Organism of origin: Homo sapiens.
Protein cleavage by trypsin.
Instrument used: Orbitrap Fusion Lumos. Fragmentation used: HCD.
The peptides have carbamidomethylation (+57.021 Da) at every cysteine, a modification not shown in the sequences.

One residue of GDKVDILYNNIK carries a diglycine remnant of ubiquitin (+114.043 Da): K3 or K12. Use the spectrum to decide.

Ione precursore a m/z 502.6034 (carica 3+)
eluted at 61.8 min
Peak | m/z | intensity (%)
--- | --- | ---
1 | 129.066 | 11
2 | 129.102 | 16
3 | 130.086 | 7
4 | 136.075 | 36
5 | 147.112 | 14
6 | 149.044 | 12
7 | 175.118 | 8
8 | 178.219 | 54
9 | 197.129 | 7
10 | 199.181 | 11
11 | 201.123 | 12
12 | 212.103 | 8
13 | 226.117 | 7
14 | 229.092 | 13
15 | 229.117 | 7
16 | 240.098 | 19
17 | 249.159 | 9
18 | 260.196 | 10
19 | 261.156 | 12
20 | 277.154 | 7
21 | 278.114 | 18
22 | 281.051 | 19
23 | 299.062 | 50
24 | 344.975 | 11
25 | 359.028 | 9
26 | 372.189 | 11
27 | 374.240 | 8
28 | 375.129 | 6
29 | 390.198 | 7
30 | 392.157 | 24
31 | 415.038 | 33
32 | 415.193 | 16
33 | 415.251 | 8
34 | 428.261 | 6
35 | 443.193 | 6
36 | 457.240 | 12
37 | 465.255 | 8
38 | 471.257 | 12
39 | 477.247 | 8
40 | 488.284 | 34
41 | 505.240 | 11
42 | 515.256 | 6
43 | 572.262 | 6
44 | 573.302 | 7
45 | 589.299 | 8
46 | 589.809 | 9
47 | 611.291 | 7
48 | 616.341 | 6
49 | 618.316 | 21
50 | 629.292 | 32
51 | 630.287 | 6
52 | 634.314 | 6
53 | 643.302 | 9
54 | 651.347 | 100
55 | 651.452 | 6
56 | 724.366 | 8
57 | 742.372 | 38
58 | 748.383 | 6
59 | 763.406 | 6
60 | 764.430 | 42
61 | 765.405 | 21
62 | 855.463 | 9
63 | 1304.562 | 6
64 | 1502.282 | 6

The evidence from y5 at 651.347, b6 at 742.372 and y6 at 764.430 fits K3 and not K12. It sits on K3: GDK[+114.0429]VDILYNNIK.

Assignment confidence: almost certain
Peak identities:
| m/z | ion |
|---|---|
| 129.102 | y1-H2O |
| 130.086 | y1-NH3 |
| 136.075 | imm(Y) |
| 147.112 | y1 |
| 260.196 | y2 |
| 374.240 | y3 |
| 392.157 | internal YNN |
| 415.193 | b3 |
| 457.240 | internal DK[+114.0429]V |
| 471.257 | y4-NH3 |
| 488.284 | y4 |
| 505.240 | internal LYNN |
| 629.292 | b5 |
| 634.314 | y5-NH3 |
| 651.347 | y5 |
| 724.366 | b6-H2O |
| 742.372 | b6 |
| 764.430 | y6 |
| 855.463 | b7 |